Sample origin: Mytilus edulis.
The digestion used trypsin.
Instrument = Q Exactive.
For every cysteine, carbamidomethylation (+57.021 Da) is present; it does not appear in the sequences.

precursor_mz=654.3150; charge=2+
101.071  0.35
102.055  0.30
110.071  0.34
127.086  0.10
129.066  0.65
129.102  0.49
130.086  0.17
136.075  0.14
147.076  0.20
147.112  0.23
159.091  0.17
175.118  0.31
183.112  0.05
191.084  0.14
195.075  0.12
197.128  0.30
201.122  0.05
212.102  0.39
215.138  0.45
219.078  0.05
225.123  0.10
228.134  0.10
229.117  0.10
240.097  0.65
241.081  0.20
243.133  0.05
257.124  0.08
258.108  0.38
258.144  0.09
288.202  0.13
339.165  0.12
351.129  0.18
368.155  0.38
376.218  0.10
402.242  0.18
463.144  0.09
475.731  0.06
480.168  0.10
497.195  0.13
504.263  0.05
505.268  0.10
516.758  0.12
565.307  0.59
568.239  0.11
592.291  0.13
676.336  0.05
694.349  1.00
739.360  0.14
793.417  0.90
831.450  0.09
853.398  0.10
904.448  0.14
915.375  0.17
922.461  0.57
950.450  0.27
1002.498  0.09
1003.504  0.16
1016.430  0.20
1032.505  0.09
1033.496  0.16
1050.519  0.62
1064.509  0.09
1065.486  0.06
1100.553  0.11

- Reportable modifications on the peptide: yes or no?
  Nope.

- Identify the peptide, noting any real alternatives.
  EQQEVEYNIR
Conf.: 0.99

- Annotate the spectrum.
  101.071: Imm-Q, 102.055: a1, 136.075: Imm-Y, 175.118: y1, 201.122: internal-EV-CO, 228.134: internal-NI, 229.117: internal-EV, 240.097: b2-H2O, 241.081: b2-NH3, 257.124: internal-QQ, 258.108: b2, 288.202: y2, 339.165: y5-NH3 2+, 368.155: b3-H2O, 402.242: y3, 497.195: b4-H2O, 516.758: y8-H2O 2+, 565.307: y4, 676.336: y5-H2O, 694.349: y5, 793.417: y6, 904.448: y7-H2O, 922.461: y7, 1032.505: y8-H2O, 1033.496: y8-NH3, 1050.519: y8

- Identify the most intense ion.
  m/z 694.349 is y5: the last 5 residues (EYNIR), charge 1+.

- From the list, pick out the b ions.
  b2.

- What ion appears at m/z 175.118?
  For m/z 175.118, the assignment is y1: the last residue (R), charge 1+.

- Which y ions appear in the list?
  y1, y2, y3, y4, y5, y6, y7 and y8.